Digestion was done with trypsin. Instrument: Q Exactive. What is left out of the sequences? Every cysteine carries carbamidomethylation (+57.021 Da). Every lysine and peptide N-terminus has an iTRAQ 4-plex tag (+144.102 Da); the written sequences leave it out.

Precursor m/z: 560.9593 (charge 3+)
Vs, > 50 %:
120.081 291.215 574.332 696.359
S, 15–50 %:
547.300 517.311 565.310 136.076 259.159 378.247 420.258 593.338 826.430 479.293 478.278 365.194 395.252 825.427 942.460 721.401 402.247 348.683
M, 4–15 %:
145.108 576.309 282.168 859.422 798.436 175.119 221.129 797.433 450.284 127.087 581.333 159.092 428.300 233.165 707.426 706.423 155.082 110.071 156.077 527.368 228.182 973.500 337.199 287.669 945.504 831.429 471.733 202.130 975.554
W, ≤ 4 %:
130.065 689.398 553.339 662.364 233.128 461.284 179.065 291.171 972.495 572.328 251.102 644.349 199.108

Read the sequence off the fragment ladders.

The precursor at m/z 560.9593, charge 3+, has a neutral mass of 1679.856 Da.

y ladder, read from the C-terminal end, beginning with water plus a proton (19.018):
y1 291.215: +272.197 = K(+144.10)
y2 420.258: +129.043 = E
y3 517.311: +97.053 = P
y4 574.332: +57.021 = G
y5 721.401: +147.069 = F
Mass difference, last y ion to MH+: 959.46 = unidentified residues

b series, reading in from the N-terminus, initial value a proton (1.007):
b1 282.168: +281.161 = H with the terminal +144.10
b2 395.252: +113.084 = L/I
b3 581.333: +186.081 = W
b4 696.359: +115.026 = D
b5 859.422: +163.063 = Y

Across the two ladders, b 859.422 to the complement of y 721.401: 101.05 = T

The peptide that matches is HLWDYTFGPEK, with a calculated mass of 1679.855 Da. The masses do not tell L from I, so that choice is not read from the ladders.

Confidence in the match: 99%
Ion assignments: [(120.081, "Imm-F"), (291.215, "y1"), (574.332, "y4"), (696.359, "b4"), (517.311, "y3"), (136.076, "Imm-Y"), (259.159, "y3++"), (420.258, "y2"), (395.252, "b2"), (942.460, "b6-H2O"), (721.401, "y5"), (402.247, "y2-H2O"), (348.683, "b4++"), (145.108, "cleaved tag"), (282.168, "b1"), (859.422, "b5"), (127.087, "int(GP-CO)"), (581.333, "b3"), (159.092, "Imm-W"), (155.082, "int(GP)"), (110.071, "Imm-H"), (287.669, "y4++"), (831.429, "a5"), (471.733, "b6-H2O++"), (553.339, "a3"), (291.171, "b3++")]